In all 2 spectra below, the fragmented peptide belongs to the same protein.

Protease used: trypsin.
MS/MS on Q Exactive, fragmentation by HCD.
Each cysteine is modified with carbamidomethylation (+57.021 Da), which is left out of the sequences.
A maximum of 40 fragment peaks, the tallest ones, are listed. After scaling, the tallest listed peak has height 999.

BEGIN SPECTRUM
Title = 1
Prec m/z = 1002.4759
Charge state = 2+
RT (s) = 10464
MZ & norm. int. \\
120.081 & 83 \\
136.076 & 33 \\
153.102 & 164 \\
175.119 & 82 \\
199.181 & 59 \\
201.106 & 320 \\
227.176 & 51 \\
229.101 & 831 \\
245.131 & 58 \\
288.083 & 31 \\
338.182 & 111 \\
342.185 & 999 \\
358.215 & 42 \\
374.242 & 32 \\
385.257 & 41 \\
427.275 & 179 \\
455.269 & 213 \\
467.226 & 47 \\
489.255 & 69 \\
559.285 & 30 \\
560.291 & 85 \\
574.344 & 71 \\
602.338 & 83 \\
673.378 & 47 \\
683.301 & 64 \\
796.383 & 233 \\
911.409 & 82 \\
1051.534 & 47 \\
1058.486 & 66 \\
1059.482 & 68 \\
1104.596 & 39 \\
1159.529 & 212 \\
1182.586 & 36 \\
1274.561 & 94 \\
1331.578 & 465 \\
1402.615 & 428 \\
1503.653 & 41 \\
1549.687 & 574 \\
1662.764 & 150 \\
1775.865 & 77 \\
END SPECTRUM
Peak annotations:
175.119,y1
338.182,y2
467.226,y3
683.301,y5
796.383,y6
911.409,y7
1058.486,y8
1159.529,y9
1274.561,y10
1331.578,y11
1402.615,y12
1549.687,y13
1662.764,y14
1775.865,y15
229.101,b2
342.185,b3
455.269,b4
602.338,b5
673.378,b6
201.106,a2
427.275,a4
574.344,a5
199.181,internal LI-CO
227.176,internal LI
245.131,internal ML
358.215,internal MLI
374.242,internal LIF
120.081,immonium F
136.076,immonium Y
1059.482,y8 M+1
Putative IDs:
- PMLIFAGDTFDLSEEYR 99%

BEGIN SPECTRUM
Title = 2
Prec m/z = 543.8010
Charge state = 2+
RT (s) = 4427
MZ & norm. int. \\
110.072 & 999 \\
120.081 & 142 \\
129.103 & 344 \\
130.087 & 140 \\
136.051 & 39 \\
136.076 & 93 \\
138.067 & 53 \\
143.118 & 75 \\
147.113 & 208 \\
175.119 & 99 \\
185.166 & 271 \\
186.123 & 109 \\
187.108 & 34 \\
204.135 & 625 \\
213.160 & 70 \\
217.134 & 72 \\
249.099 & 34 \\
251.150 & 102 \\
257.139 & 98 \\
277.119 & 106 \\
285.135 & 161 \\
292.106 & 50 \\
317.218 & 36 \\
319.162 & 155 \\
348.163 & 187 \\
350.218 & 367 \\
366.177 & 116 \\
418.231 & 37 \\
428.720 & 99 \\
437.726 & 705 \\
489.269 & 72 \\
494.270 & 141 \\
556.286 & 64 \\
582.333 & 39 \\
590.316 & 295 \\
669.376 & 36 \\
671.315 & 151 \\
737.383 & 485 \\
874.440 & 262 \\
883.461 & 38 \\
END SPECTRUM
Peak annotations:
147.113,y1
204.135,y2
319.162,y3
418.231,y4
489.269,y5
590.316,y6
737.383,y7
874.440,y8
437.726,y8++
494.270,y9++
213.160,b2
350.218,b3
669.376,b6
883.461,b8
129.103,y1-H2O
130.087,y1-NH3
186.123,y2-H2O
187.108,y2-NH3
428.720,y8-H2O++
185.166,a2
251.150,internal LH
257.139,internal HF-CO
285.135,internal HF
110.072,immonium H
120.081,immonium F
Putative IDs:
- VLHFTAVDGK 99%

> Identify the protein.
Ribosome production factor 2 homolog (RPF2, A0A1D5PVA3, Gallus gallus).

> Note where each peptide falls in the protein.
PMLIFAGDTFDLSEEYR (141-157), VLHFTAVDGK (183-192).

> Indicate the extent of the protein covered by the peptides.
covered=27; length=306 residues; coverage=9%